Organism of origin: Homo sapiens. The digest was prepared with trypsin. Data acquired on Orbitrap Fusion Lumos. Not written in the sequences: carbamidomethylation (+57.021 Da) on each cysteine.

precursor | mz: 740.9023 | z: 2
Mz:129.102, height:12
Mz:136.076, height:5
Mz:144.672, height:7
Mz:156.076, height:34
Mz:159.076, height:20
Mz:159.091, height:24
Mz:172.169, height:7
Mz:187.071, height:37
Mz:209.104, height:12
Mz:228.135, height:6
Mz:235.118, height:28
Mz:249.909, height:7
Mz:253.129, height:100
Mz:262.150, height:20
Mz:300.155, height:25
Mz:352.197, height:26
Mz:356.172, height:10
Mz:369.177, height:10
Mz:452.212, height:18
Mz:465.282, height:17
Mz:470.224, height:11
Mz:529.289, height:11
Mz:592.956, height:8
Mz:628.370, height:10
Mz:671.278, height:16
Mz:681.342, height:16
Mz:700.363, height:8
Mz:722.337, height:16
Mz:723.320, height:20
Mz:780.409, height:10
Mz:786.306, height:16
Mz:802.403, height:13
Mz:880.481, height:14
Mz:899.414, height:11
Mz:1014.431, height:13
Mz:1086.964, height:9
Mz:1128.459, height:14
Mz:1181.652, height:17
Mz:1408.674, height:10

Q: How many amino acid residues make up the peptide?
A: 14 residues.

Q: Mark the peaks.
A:
156.076 y1 +H
253.129 y2 +P
352.197 y3 +V
465.282 y4 +I
880.481 y8
1181.652 y11 +STL
187.071 b2 +DA
300.155 b3 +L
235.118 y2-H2O
369.177 b4-H2O
470.224 b5-H2O
159.076 a2

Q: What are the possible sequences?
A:
  DALSTLTNTVIVPH (confident)

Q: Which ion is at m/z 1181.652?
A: For m/z 1181.652, the assignment is y11: the last 11 residues (STLTNTVIVPH), charge 1+.

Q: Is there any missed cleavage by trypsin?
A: No site was missed.

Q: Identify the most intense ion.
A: The signal at m/z 253.129 is annotated y2: the last 2 residues (PH), charge 1+.